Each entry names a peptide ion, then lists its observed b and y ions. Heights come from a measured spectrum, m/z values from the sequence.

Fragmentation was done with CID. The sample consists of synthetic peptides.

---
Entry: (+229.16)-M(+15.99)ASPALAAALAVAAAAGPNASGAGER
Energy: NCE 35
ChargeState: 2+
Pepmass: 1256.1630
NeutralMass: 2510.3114
data:
  535.275: 0.12  # b3
  816.449: 0.25  # b6
  858.406: 0.25  # y9
  887.486: 0.25  # b7
  915.428: 1.00  # y10
  958.523: 0.12  # b8
  986.465: 0.62  # y11
  1029.560: 0.25  # b9
  1057.502: 0.62  # y12
  1128.539: 0.62  # y13
  1142.644: 0.38  # b10
  1199.576: 1.00  # y14
  1213.681: 0.38  # b11
  1298.645: 0.62  # y15
  1312.750: 0.50  # b12
  1369.682: 0.75  # y16
  1383.787: 0.25  # b13
  1454.824: 0.25  # b14
  1482.766: 0.50  # y17
  1525.861: 0.38  # b15
  1553.803: 0.38  # y18
  1596.898: 0.25  # b16
  1624.840: 0.50  # y19
  1695.877: 0.50  # y20
  1808.961: 0.12  # y21
  1977.051: 0.62  # y23

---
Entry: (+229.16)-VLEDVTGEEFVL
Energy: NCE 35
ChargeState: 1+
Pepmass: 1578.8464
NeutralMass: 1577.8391
data:
  571.365: 0.05  # b3
  686.392: 0.28  # b4
  785.461: 0.14  # b5
  886.508: 0.14  # b6
  943.530: 0.08  # b7
  1072.572: 0.28  # b8
  1201.615: 0.46  # b9
  1348.683: 0.67  # b10
  1447.752: 1.00  # b11

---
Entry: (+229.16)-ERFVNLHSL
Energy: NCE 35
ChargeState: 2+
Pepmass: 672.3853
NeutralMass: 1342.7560
data:
  356.193: 0.06  # y3
  359.213: 0.03  # b1
  438.250: 0.09  # b5^2
  469.277: 0.01  # y4
  494.793: 0.15  # b6^2
  515.314: 0.02  # b2
  563.322: 1.00  # b7^2
  583.320: 0.04  # y5
  606.838: 0.32  # b8^2
  761.451: 0.05  # b4
  829.457: 0.01  # y7
  875.494: 0.09  # b5
  985.558: 0.03  # y8
  988.578: 0.26  # b6
  1125.637: 0.02  # b7

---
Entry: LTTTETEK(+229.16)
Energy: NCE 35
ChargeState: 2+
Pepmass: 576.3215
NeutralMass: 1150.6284
data:
  215.139: 0.04  # b2
  316.187: 0.02  # b3
  368.208: 0.03  # y4^2
  376.276: 0.66  # y1
  417.234: 0.07  # b4
  418.732: 0.05  # y5^2
  469.256: 0.52  # y6^2
  505.318: 0.44  # y2
  519.779: 0.11  # y7^2
  546.277: 0.44  # b5
  606.366: 1.00  # y3
  647.325: 0.10  # b6
  735.409: 0.29  # y4
  776.367: 0.13  # b7
  836.456: 0.20  # y5
  937.504: 0.17  # y6

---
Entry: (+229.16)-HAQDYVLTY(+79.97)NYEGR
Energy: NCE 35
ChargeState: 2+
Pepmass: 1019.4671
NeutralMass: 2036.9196
data:
  361.183: 0.01  # y3
  367.229: 0.14  # b1
  438.266: 0.11  # b2
  524.246: 0.04  # y4
  548.229: 0.01  # y8^2
  566.325: 0.12  # b3
  579.311: 0.02  # b8^2
  638.289: 0.07  # y5
  679.295: 0.01  # y10^2
  681.352: 1.00  # b4
  700.826: 0.03  # b9^2
  736.808: 0.01  # y11^2
  757.848: 0.03  # b10^2
  800.838: 0.03  # y12^2
  836.356: 0.02  # y13^2
  839.379: 0.02  # b11^2
  844.415: 0.27  # b5
  881.319: 0.12  # y6
  903.901: 0.06  # b12^2
  932.411: 0.06  # b13^2
  943.484: 0.52  # b6
  982.367: 0.28  # y7
  1056.568: 0.22  # b7
  1095.451: 0.38  # y8
  1157.615: 0.09  # b8
  1194.519: 0.16  # y9
  1357.582: 0.85  # y10
  1400.645: 0.04  # b9
  1472.609: 0.11  # y11
  1514.688: 0.04  # b10
  1671.705: 0.22  # y13
  1677.751: 0.04  # b11
  1806.794: 0.09  # b12
  1863.815: 0.05  # b13

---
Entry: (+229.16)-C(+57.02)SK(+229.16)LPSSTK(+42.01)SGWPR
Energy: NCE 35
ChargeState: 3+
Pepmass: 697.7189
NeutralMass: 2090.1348
data:
  272.172: 0.07  # y2
  386.709: 0.03  # y6^2
  390.201: 0.09  # b1
  417.749: 0.70  # b3^2
  437.233: 0.03  # y7^2
  458.251: 0.05  # y3
  474.291: 1.00  # b4^2
  477.233: 0.08  # b2
  480.749: 0.02  # y8^2
  515.273: 0.09  # y4
  522.817: 0.04  # b5^2
  566.333: 0.23  # b6^2
  572.791: 0.10  # y10^2
  602.305: 0.23  # y5
  609.849: 0.16  # b7^2
  629.333: 0.06  # y11^2
  660.373: 0.18  # b8^2
  745.426: 0.31  # b9^2
  772.410: 0.14  # y6
  788.942: 0.28  # b10^2
  807.962: 0.09  # y12^2
  817.453: 0.65  # b11^2
  834.491: 0.07  # b3
  851.478: 0.44  # y13^2
  873.458: 0.17  # y7
  910.492: 0.33  # b12^2
  947.575: 0.23  # b4
  959.019: 0.33  # b13^2
  960.490: 0.39  # y8
  1047.522: 0.10  # y9
  1131.660: 0.02  # b6
  1144.575: 0.80  # y10
  1218.692: 0.01  # b7
  1257.659: 0.07  # y11
  1319.739: 0.01  # b8

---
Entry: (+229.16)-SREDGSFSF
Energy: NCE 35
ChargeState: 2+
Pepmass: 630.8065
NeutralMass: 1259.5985
data:
  253.118: 0.09  # y2
  317.202: 0.01  # b1
  359.190: 1.00  # b4^2
  387.701: 0.04  # b5^2
  400.187: 0.02  # y3
  431.217: 0.12  # b6^2
  473.303: 0.03  # b2
  487.219: 0.03  # y4
  504.751: 0.19  # b7^2
  544.240: 0.02  # y5
  548.267: 0.50  # b8^2
  602.346: 0.04  # b3
  717.373: 0.14  # b4
  774.394: 0.01  # b5
  861.426: 0.03  # b6
  944.411: 0.01  # y8
  1008.495: 0.09  # b7
  1095.527: 0.02  # b8

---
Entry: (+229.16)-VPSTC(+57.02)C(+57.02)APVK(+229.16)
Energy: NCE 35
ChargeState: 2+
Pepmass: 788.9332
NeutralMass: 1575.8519
data:
  329.239: 0.28  # b1
  376.276: 0.12  # y1
  475.344: 0.01  # y2
  513.323: 0.01  # b3
  572.397: 0.32  # y3
  614.371: 0.01  # b4
  624.818: 0.21  # y9^2
  643.434: 0.09  # y4
  774.402: 0.02  # b5
  803.465: 0.05  # y5
  934.432: 0.05  # b6
  963.495: 0.05  # y6
  1005.469: 0.09  # b7
  1064.543: 0.03  # y7
  1151.575: 0.02  # y8
  1201.591: 0.07  # b9
  1248.628: 1.00  # y9

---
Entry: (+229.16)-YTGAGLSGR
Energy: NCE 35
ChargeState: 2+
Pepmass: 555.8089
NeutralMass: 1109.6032
data:
  175.119: 0.25  # y1
  216.632: 0.01  # y4^2
  232.140: 0.04  # y2
  245.143: 0.01  # y5^2
  280.661: 0.03  # y6^2
  309.172: 0.02  # y7^2
  319.172: 0.05  # y3
  359.696: 0.06  # y8^2
  393.234: 0.62  # b1
  432.257: 0.12  # y4
  489.278: 0.22  # y5
  494.281: 0.37  # b2
  551.303: 0.05  # b3
  560.315: 0.04  # y6
  617.337: 0.56  # y7
  622.340: 0.42  # b4
  679.361: 0.81  # b5
  718.384: 1.00  # y8
  792.445: 0.99  # b6
  879.477: 0.52  # b7
  936.499: 0.34  # b8

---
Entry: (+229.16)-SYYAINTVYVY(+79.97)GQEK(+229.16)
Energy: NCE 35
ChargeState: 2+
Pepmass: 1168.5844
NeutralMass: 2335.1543
data:
  376.276: 0.15  # y1
  480.266: 0.14  # b2
  505.318: 0.08  # y2
  598.284: 0.02  # y7^2
  633.377: 0.05  # y3
  643.329: 0.30  # b3
  647.818: 0.02  # y8^2
  690.398: 0.22  # y4
  698.342: 0.01  # y9^2
  714.366: 0.52  # b4
  755.363: 0.02  # y10^2
  827.450: 0.55  # b5
  847.424: 0.02  # y12^2
  928.955: 0.02  # y13^2
  933.428: 0.36  # y5
  941.493: 0.35  # b6
  1010.487: 0.02  # y14^2
  1032.496: 0.32  # y6
  1042.541: 0.38  # b7
  1141.609: 0.60  # b8
  1195.560: 1.00  # y7
  1294.628: 0.20  # y8
  1304.672: 0.30  # b9
  1395.676: 0.23  # y9
  1403.741: 0.25  # b10
  1509.719: 0.40  # y10
  1622.803: 0.16  # y11
  1646.771: 0.10  # b11
  1693.840: 0.17  # y12
  1703.792: 0.03  # b12
  1831.851: 0.03  # b13
  1856.903: 0.07  # y13
  1960.893: 0.09  # b14

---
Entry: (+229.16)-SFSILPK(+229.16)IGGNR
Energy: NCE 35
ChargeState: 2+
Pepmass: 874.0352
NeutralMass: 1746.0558
data:
  289.162: 0.03  # y2
  317.202: 0.09  # b1
  346.183: 0.01  # y3
  403.205: 0.06  # y4
  437.277: 0.01  # y6^2
  464.271: 0.17  # b2
  485.803: 0.05  # y7^2
  516.289: 0.07  # y5
  542.345: 0.27  # y8^2
  551.303: 0.27  # b3
  598.887: 0.01  # y9^2
  616.394: 0.07  # b7^2
  642.404: 0.04  # y10^2
  664.387: 0.48  # b4
  672.936: 0.04  # b8^2
  701.447: 0.12  # b9^2
  715.938: 0.13  # y11^2
  729.958: 0.06  # b10^2
  777.471: 0.66  # b5
  786.979: 0.28  # b11^2
  970.600: 1.00  # y7
  1083.684: 0.43  # y8
  1196.768: 0.12  # y9
  1231.781: 0.09  # b7
  1283.800: 0.23  # y10
  1344.865: 0.07  # b8
  1401.887: 0.01  # b9
  1430.868: 0.13  # y11
  1458.908: 0.01  # b10
  1572.951: 0.14  # b11